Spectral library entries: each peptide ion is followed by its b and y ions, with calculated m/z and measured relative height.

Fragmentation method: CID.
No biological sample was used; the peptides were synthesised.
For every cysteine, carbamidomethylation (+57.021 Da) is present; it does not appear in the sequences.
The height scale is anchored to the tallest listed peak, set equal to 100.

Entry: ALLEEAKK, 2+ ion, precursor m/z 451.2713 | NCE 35
* [830.4982, 2] y7+
* [755.4298, 6] b7+
* [717.4141, 100] y6+
* [627.3348, 7] b6+
* [604.3301, 48] y5+
* [556.2977, 5] b5+
* [475.2875, 17] y4+
* [427.2551, 6] b4+
* [415.7527, 32] y7++
* [378.2185, 1] b7++
* [359.2107, 57] y6++
* [346.2449, 9] y3+
* [298.2125, 7] b3+
* [275.2078, 3] y2+
* [185.1284, 30] b2+
* [147.1128, 9] y1+

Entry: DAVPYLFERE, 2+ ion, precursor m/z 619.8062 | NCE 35
* [1091.5520, 3] b9+
* [1052.5411, 2] y8+
* [953.4727, 85] y7+
* [935.4509, 2] b8+
* [856.4199, 11] y6+
* [806.4083, 4] b7+
* [693.3566, 5] y5+
* [659.3399, 4] b6+
* [580.2725, 7] y4+
* [562.2928, 2] y9++
* [546.2559, 6] b5+
* [526.7742, 8] y8++
* [477.2400, 100] y7++
* [433.2041, 3] y3+
* [304.1616, 2] y2+
* [286.1397, 16] b3+
* [187.0713, 4] b2+

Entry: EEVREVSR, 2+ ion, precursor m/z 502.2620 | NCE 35
* [829.4050, 8] b7+
* [745.4315, 1] y6+
* [742.3730, 4] b6+
* [646.3631, 1] y5+
* [643.3046, 9] b5+
* [514.2620, 3] b4+
* [490.2620, 39] y4+
* [437.7407, 24] y7++
* [415.2061, 2] b7++
* [373.2194, 100] y6++
* [361.2194, 8] y3+
* [358.1609, 2] b3+
* [323.6852, 1] y5++
* [262.1510, 3] y2+
* [259.0925, 3] b2+
* [257.6346, 2] b4++
* [245.6346, 3] y4++
* [175.1190, 7] y1+

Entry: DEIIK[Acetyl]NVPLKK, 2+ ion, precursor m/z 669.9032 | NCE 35
* [1192.6936, 3] b10+
* [1094.7296, 8] y9+
* [1064.5986, 6] b9+
* [981.6455, 54] y8+
* [951.5146, 2] b8+
* [868.5615, 78] y7+
* [854.4618, 60] b7+
* [755.3934, 9] b6+
* [698.4559, 45] y6+
* [641.3505, 14] b5+
* [612.3897, 32] y10++
* [596.8505, 1] b10++
* [584.4130, 14] y5+
* [547.8684, 65] y9++
* [491.3264, 26] y8++
* [485.3446, 100] y4+
* [471.2449, 11] b4+
* [434.7844, 6] y7++
* [388.2918, 3] y3+
* [358.1609, 32] b3+
* [275.2078, 8] y2+
* [245.0768, 26] b2+

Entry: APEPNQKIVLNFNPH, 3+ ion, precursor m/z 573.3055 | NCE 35
* [1090.6255, 1] b10+
* [977.5414, 7] b9+
* [953.5203, 5] y8+
* [878.4730, 6] b8+
* [840.4363, 23] y7+
* [823.9361, 6] y14++
* [781.9199, 7] b14++
* [775.4097, 36] y13++
* [765.3890, 19] b7+
* [741.3679, 51] y6+
* [733.3936, 27] b13++
* [710.8884, 100] y12++
* [676.3721, 9] b12++
* [662.3621, 13] y11++
* [637.2940, 14] b6+
* [628.2838, 56] y5+
* [605.3406, 2] y10++
* [602.8379, 6] b11++
* [545.8164, 16] b10++
* [541.3113, 17] y9++
* [514.2408, 36] y4+
* [509.2354, 12] b5+
* [489.2744, 28] b9++
* [477.2638, 6] y8++
* [439.7402, 13] b8++
* [420.7218, 3] y7++
* [395.1925, 6] b4+
* [383.1981, 3] b7++
* [371.1876, 9] y6++
* [367.1725, 9] y3+
* [314.6455, 2] y5++
* [298.1397, 17] b3+
* [253.1295, 14] y2+
* [169.0972, 3] b2+

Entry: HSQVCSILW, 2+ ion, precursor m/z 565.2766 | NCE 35
* [925.4560, 100] b8+
* [812.3719, 56] b7+
* [699.2879, 3] b6+
* [678.3279, 5] y5+
* [612.2559, 7] b5+
* [518.2973, 5] y4+
* [463.2317, 35] b8++
* [452.2252, 6] b4+
* [431.2653, 2] y3+
* [406.6896, 10] b7++
* [318.1812, 37] y2+
* [205.0972, 34] y1+

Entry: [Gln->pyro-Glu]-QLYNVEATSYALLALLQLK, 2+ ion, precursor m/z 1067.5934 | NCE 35
* [1988.0739, 5] b18+
* [1874.9899, 1] b17+
* [1747.0000, 21] y16+
* [1633.8472, 25] b15+
* [1632.9570, 4] y15+
* [1533.8887, 23] y14+
* [1520.7632, 29] b14+
* [1449.7261, 28] b13+
* [1404.8461, 17] y13+
* [1336.6420, 20] b12+
* [1333.8090, 24] y12+
* [1232.7612, 23] y11+
* [1223.5579, 18] b11+
* [1152.5208, 2] b10+
* [1145.7292, 22] y10+
* [1012.0773, 19] y18++
* [989.4575, 2] b9+
* [982.6660, 100] y9+
* [955.5353, 16] y17++
* [911.6288, 24] y8+
* [902.4254, 22] b8+
* [874.0037, 5] y16++
* [801.3777, 13] b7+
* [798.5447, 32] y7+
* [730.3406, 17] b6+
* [702.9267, 4] y13++
* [685.4607, 50] y6+
* [667.4081, 4] y12++
* [616.8843, 4] y11++
* [614.4236, 38] y5+
* [601.2980, 48] b5+
* [573.3683, 6] y10++
* [502.2296, 19] b4+
* [501.3395, 35] y4+
* [491.8366, 11] y9++
* [388.2554, 19] y3+

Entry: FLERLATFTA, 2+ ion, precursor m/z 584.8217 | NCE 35
* [978.5407, 53] b8+
* [908.4836, 19] y8+
* [831.4723, 38] b7+
* [779.4410, 5] y7+
* [730.4246, 56] b6+
* [659.3875, 7] b5+
* [546.3035, 8] b4+
* [540.2979, 100] b9++
* [511.2875, 9] y9++
* [510.2558, 10] y5+
* [489.7740, 8] b8++
* [454.7455, 1] y8++
* [439.2187, 22] y4+
* [416.2398, 2] b7++
* [390.2024, 2] b3+
* [338.1711, 16] y3+
* [261.1598, 4] b2+
* [191.1026, 11] y2+

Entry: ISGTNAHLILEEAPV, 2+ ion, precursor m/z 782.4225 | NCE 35
* [1349.7059, 100] b13+
* [1278.6688, 15] b12+
* [1149.6262, 12] b11+
* [1020.5837, 17] b10+
* [907.4996, 14] b9+
* [794.4155, 2] b8+
* [725.8804, 1] y14++
* [723.8830, 13] b14++
* [682.3644, 1] y13++
* [681.3315, 1] b7+
* [675.3566, 22] b13++
* [657.3454, 7] y6+
* [653.8537, 1] y12++
* [639.8381, 4] b12++
* [575.3168, 1] b11++
* [544.2725, 3] b6+
* [415.2187, 2] y4+
* [397.7114, 1] b8++
* [286.1761, 4] y3+